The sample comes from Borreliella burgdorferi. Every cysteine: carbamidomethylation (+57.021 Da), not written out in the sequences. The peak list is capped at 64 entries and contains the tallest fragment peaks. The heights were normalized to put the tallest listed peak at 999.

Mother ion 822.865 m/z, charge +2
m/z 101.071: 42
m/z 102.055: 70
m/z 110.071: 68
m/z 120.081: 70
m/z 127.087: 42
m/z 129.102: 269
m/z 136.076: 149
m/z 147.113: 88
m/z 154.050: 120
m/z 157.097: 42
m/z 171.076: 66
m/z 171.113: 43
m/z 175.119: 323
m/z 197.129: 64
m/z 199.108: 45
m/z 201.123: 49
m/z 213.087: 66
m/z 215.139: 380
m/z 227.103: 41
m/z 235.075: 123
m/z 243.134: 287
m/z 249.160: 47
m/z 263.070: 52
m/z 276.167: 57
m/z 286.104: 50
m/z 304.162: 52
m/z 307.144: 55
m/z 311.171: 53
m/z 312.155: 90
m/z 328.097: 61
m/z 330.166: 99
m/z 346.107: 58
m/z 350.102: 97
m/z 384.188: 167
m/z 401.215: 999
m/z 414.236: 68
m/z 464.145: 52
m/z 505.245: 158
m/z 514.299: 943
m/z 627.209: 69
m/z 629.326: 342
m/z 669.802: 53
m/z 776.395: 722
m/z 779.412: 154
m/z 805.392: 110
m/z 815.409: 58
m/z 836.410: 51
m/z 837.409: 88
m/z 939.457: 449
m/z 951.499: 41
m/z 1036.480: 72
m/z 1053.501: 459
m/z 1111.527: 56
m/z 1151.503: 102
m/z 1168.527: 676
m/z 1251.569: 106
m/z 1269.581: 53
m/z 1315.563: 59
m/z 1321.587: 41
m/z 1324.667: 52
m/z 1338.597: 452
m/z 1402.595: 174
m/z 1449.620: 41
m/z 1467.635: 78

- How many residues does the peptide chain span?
  Residue count: 13.

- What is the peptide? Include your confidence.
  LESM[+15.9949]DNYFDLPER (0.99)

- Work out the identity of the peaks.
  y1 = 175.119, y2 = 304.162, y3 = 401.215, y4 = 514.299, y5 = 629.326, y6 = 776.395, y7 = 939.457, y8 = 1053.501, y9 = 1168.527, y10 = 1315.563, y11 = 1402.595, b2 = 243.134, b3 = 330.166, y3-17 = 384.188, y8-17 = 1036.480, y9-17 = 1151.503, y10-64 = 1251.569, y11-64 = 1338.597, y12-64 = 1467.635, b3-18 = 312.155, a2 = 215.139, internal-PE-28 = 199.108, internal-PE = 227.103, internal-SM[+15.9949] = 235.075, internal-M[+15.9949]D = 263.070, internal-SM[+15.9949]D = 350.102, internal-SM[+15.9949]DN = 464.145, E immonium = 102.055, F immonium = 120.081, Y immonium = 136.076

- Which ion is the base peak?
  m/z: 401.215 | Ion: y3 | Description: the last 3 residues (PER), charge 1+

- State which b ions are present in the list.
  b2 and b3.